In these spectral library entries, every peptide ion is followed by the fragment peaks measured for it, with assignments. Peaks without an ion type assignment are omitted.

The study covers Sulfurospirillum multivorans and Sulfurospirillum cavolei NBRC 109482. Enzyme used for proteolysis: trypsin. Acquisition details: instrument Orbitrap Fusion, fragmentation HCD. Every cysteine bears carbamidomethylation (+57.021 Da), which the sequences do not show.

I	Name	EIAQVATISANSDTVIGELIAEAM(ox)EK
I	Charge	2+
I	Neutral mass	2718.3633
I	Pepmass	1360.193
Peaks
694.309 | 100 y(6)+;
1106.540 | 94 y(10)+;
808.457 | 72 b(8)-H2O+;
695.372 | 66 b(7)-H2O+;
541.298 | 55 b(5)+;
442.230 | 50 b(4)+;
494.228 | 47 y(4)+;
623.270 | 44 y(5)+;
200.103 | 43 int AQ;
1893.910 | 38 y(18)+;
1219.625 | 38 y(11)+;
424.219 | 35 b(4)-H2O+;
1042.543 | 34 y(10)-CH4SO+;
713.384 | 34 b(7)+;
523.287 | 32 b(5)-H2O+;
807.396 | 27 y(7)+;
612.335 | 25 b(6)+;
826.468 | 24 b(8)+;
920.477 | 23 y(8)+;
243.134 | 23 b(2)+;
296.161 | 23 b(3)-H2O+;
423.191 | 20 y(3)+;
430.230 | 20 y(4)-CH4SO+;
313.187 | 20 int IAQ;
147.113 | 19 y(1)+;
129.102 | 18 y(1)-H2O+;
299.171 | 18 int AQV;
513.304 | 18 a(5)+;
276.155 | 17 y(2)+;
630.310 | 17 y(6)-CH4SO+;
1155.627 | 16 y(11)-CH4SO+;
584.341 | 15 a(6)+;
524.271 | 15 b(5)-NH3+;
895.488 | 15 b(9)-H2O+;
314.171 | 14 b(3)+;
215.139 | 14 a(2)+;
1806.873 | 13 y(17)+;
1049.519 | 13 y(9)+;
228.134 | 12 int QV;
370.209 | 12 int AQVA;
913.504 | 12 b(9)+;
1829.908 | 12 y(18)-CH4SO+;
1735.848 | 11 y(16)+;
559.274 | 10 y(5)-CH4SO+;
743.393 | 10 y(7)-CH4SO+;
400.218 | 10 int QVAT;
595.310 | 10 b(6)-NH3+;
258.145 | 9 y(2)-H2O+;
594.326 | 9 b(6)-H2O+;
1419.739 | 9 y(13)+;
1534.772 | 9 y(14)+
Probability correct: 0.99

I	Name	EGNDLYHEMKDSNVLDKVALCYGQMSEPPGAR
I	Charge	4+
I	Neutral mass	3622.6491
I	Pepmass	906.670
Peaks
497.283 | 100 y(5)+;
713.358 | 60 y(7)+;
844.399 | 41 y(8)+;
136.076 | 20 Imm-Y;
1029.479 | 19 y(10)+;
249.145 | 18 y(5)++;
626.326 | 15 y(6)+;
400.230 | 13 y(4)+;
1192.542 | 10 y(11)+;
930.907 | 9 b(16)++;
972.457 | 8 y(9)+;
1216.566 | 8 b(21)++;
1136.551 | 7 b(20)++;
1080.008 | 7 b(19)++;
175.119 | 6 y(1)+;
816.852 | 6 b(14)++;
133.043 | 6 Imm-C(cam);
296.106 | 6 int CY-CO;
1390.636 | 6 b(24)++;
398.131 | 5 b(4)-H2O+;
1044.487 | 5 b(18)++;
1012.452 | 5 y(10)-NH3+;
1326.608 | 5 b(23)++;
186.087 | 5 int GQ;
1089.431 | 4 b(9)+;
1071.500 | 4 b(19)-NH3++;
480.257 | 4 y(5)-NH3+;
927.427 | 4 b(24)+++;
1035.487 | 4 b(18)-H2O++;
349.151 | 4 int YGQ;
1298.102 | 4 b(22)++;
996.493 | 4 y(18)++;
902.666 | 4 precursor-NH3++++ M+1;
767.319 | 4 b(13)++;
902.417 | 4 precursor-NH3++++;
958.391 | 4 b(8)+;
873.398 | 4 b(15)++;
477.727 | 3 y(9)-H2O++;
955.431 | 3 y(9)-NH3+;
509.182 | 3 int CYGQ;
1207.564 | 3 b(21)-H2O++;
1127.541 | 3 b(20)-H2O++;
1071.427 | 3 b(9)-H2O+;
829.346 | 3 b(7)+;
1071.006 | 3 b(19)-H2O++;
345.159 | 3 int ALC;
808.344 | 3 b(14)-NH3++;
864.388 | 3 b(15)-H2O++;
1352.571 | 3 y(12)+;
695.348 | 3 y(7)-H2O+;
110.071 | 3 Imm-H;
994.956 | 3 b(17)++;
416.142 | 3 b(4)+;
104.053 | 3 Imm-M;
303.177 | 3 y(3)+;
1381.630 | 3 b(24)-H2O++;
511.214 | 3 b(5)-H2O+;
324.101 | 3 int CY;
940.377 | 2 b(8)-H2O+;
1289.589 | 2 b(22)-NH3++;
398.149 | 2 int HEM
Probability correct: 0.99

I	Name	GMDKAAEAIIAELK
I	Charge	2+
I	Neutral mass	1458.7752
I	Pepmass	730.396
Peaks
129.102 | 100 y(1)-H2O+;
1028.600 | 91 y(10)+;
957.563 | 86 y(9)+;
503.229 | 47 b(5)+;
244.129 | 45 int DK;
260.197 | 44 y(2)+;
147.113 | 36 y(1)+;
887.431 | 35 b(9)+;
886.526 | 35 y(8)+;
460.277 | 33 y(4)+;
485.218 | 28 b(5)-H2O+;
757.483 | 26 y(7)+;
578.851 | 25 y(11)++;
573.361 | 23 y(5)+;
636.365 | 20 y(12)++;
574.266 | 19 b(6)+;
1200.594 | 18 b(12)+;
774.346 | 17 b(8)+;
130.086 | 15 y(1)-NH3+;
1000.515 | 15 b(10)+;
161.074 | 15 a(2)+;
686.446 | 13 y(6)+;
703.309 | 13 b(7)+;
189.069 | 12 b(2)+;
389.240 | 12 y(3)+;
500.760 | 11 b(10)++;
432.191 | 11 b(4)+;
371.229 | 11 y(3)-H2O+;
1071.551 | 10 b(11)+;
304.096 | 10 b(3)+;
314.171 | 9 int EAI;
343.161 | 8 int AAEA;
201.087 | 8 int AE;
475.233 | 8 a(5)+;
385.208 | 8 int AEAI;
315.166 | 8 int DKA;
721.892 | 8 precursor-H2O++ M+1;
1271.723 | 8 y(12)+;
1156.695 | 7 y(11)+;
242.186 | 6 y(2)-H2O+;
721.392 | 6 precursor-H2O++;
414.181 | 6 b(4)-H2O+;
185.129 | 6 int AI;
1313.680 | 5 b(13)+;
444.219 | 5 b(9)++;
427.255 | 5 int EAII;
200.139 | 5 int KA;
272.124 | 5 int AAE;
701.885 | 4 y(13)++;
869.422 | 4 b(9)-H2O+
Probability correct: 0.99

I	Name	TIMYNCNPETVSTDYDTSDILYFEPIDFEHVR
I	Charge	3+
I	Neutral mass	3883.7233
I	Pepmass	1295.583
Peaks
1012.522 | 100 y(8)+;
215.139 | 49 b(2)+;
187.144 | 49 a(2)+;
1288.633 | 40 y(10)+;
1141.564 | 34 y(9)+;
1451.696 | 28 y(11)+;
687.358 | 27 y(5)+;
346.179 | 22 b(3)+;
802.385 | 16 y(6)+;
1494.696 | 14 y(25)++;
506.764 | 14 y(8)++;
411.246 | 12 y(3)+;
1282.091 | 12 y(21)++ M+1;
136.076 | 12 Imm-Y;
275.081 | 11 int NC;
175.119 | 11 y(1)+;
1564.783 | 10 y(12)+;
409.154 | 9 int MYN;
897.363 | 9 b(7)+;
562.281 | 9 y(9)-H2O++;
540.289 | 8 y(4)+;
267.116 | 8 int MY-CO;
726.351 | 7 y(11)++;
783.319 | 7 b(6)+;
274.187 | 7 y(2)+;
623.285 | 6 b(5)+;
1281.590 | 6 y(21)++;
304.114 | 6 int STD;
278.114 | 6 int YN;
328.150 | 6 int PET;
227.103 | 6 int PE;
389.123 | 6 int NCN;
783.397 | 5 y(12)++ M+1;
311.139 | 5 int YF;
552.187 | 5 int YNCN;
1486.189 | 5 y(25)-NH3++;
283.144 | 5 int YF-CO;
295.111 | 5 int MY;
880.334 | 5 b(7)-NH3+;
569.186 | 5 int MYNC;
1324.569 | 4 b(11)+ M+1;
438.144 | 4 int YNC;
782.894 | 4 y(12)++;
509.243 | 4 b(4)+;
644.821 | 4 y(10)++;
310.140 | 4 int PET-H2O;
419.141 | 4 int DTSD;
495.172 | 4 int TDYD;
277.155 | 4 int LY;
1306.556 | 4 b(11)-NH3+;
277.118 | 3 int FE;
481.248 | 3 a(4)+;
879.346 | 3 b(7)-H2O+;
1224.505 | 3 b(10)+;
1323.573 | 3 b(11)+;
915.469 | 3 y(7)+;
1305.561 | 3 b(11)-H2O+;
765.307 | 3 b(6)-H2O+;
120.081 | 3 Imm-F;
201.123 | 3 int TV;
427.219 | 3 int PETV;
286.103 | 3 int STD-H2O;
571.286 | 3 y(9)++;
104.053 | 3 Imm-M;
417.198 | 3 int ETVS;
279.097 | 3 int DY;
440.182 | 3 int YFE;
1123.455 | 3 b(9)+;
1331.124 | 3 y(22)++;
326.171 | 3 int PID
Probability correct: 0.99

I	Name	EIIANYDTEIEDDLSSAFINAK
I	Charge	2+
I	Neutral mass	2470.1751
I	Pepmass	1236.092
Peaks
243.134 | 100 b(2)+;
1309.628 | 90 y(12)+;
332.193 | 82 y(3)+;
592.346 | 68 y(5)+;
215.139 | 66 a(2)+;
837.447 | 60 y(8)+;
445.277 | 58 y(4)+;
356.218 | 57 b(3)+;
1422.712 | 53 y(13)+;
1180.585 | 51 y(11)+;
750.415 | 43 y(7)+;
338.207 | 42 b(3)-H2O+;
299.171 | 40 int IAN;
663.383 | 35 y(6)+;
950.531 | 32 y(9)+;
1767.829 | 27 y(16)+;
686.352 | 27 b(6)-H2O+;
427.255 | 26 b(4)+;
1065.558 | 26 y(10)+;
218.150 | 25 y(2)+;
704.362 | 24 b(6)+;
1652.802 | 23 y(15)+;
1551.757 | 22 y(14)+;
524.272 | 19 b(5)-NH3+;
541.298 | 19 b(5)+;
186.087 | 19 int AN;
315.166 | 19 y(3)-NH3+;
278.113 | 17 int NY;
687.332 | 16 b(6)-NH3+;
1049.480 | 16 b(9)+;
375.203 | 15 int FIN;
147.113 | 15 y(1)+;
409.244 | 15 b(4)-H2O+;
136.076 | 14 Imm-Y;
1291.614 | 13 b(11)+;
464.178 | 13 int ANYD;
129.102 | 13 y(1)-H2O+;
349.150 | 12 int ANY;
1031.469 | 11 b(9)-H2O+;
120.081 | 11 Imm-F;
393.140 | 11 int NYD;
200.139 | 10 y(2)-H2O+;
228.134 | 9 int IN;
920.436 | 9 b(8)+;
523.288 | 9 b(5)-H2O+;
902.424 | 9 b(8)-H2O+;
1930.894 | 9 y(17)+;
250.119 | 9 int NY-CO;
225.123 | 8 b(2)-H2O+;
462.236 | 8 int IANY;
1533.748 | 8 y(14)-H2O+;
903.409 | 8 b(8)-NH3+;
185.129 | 8 int IA;
819.390 | 8 b(7)+;
1032.459 | 7 b(9)-NH3+;
1162.565 | 7 b(10)+;
494.188 | 6 int NYDT;
399.260 | 6 a(4)+;
346.124 | 6 int DTE;
575.320 | 6 y(5)-NH3+;
459.208 | 5 int DTEI;
130.086 | 5 y(1)-NH3+
Probability correct: 0.99